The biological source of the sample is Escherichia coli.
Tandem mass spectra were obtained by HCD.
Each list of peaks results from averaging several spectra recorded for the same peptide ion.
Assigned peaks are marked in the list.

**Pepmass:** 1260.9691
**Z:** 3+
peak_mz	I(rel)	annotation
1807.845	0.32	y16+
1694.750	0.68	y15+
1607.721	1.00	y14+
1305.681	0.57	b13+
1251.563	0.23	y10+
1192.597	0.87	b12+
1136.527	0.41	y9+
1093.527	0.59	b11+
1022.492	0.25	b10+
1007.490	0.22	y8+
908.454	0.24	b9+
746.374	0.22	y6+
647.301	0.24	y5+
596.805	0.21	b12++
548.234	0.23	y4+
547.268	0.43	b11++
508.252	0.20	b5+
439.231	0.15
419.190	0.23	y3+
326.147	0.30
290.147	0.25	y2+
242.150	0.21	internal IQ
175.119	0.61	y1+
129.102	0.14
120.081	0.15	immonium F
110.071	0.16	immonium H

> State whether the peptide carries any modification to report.
No, there is none to report.

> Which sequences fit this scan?
- AEVHAGTLENAVIQGGTVILLSPTSADENFVVEEDR: high

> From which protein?
Protein YdhQ (ydhQ, P77552), residues 240 to 275.

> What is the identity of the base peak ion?
Ion y14+ is the peak at m/z 1607.721: the last 14 residues (PTSADENFVVEEDR), charge 1+.

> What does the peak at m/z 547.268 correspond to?
The signal at m/z 547.268 corresponds to b11++, namely the first 11 residues (AEVHAGTLENA), charge 2+.

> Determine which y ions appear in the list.
y1, y2, y3, y4, y5, y6, y8, y9, y10, y14, y15 and y16.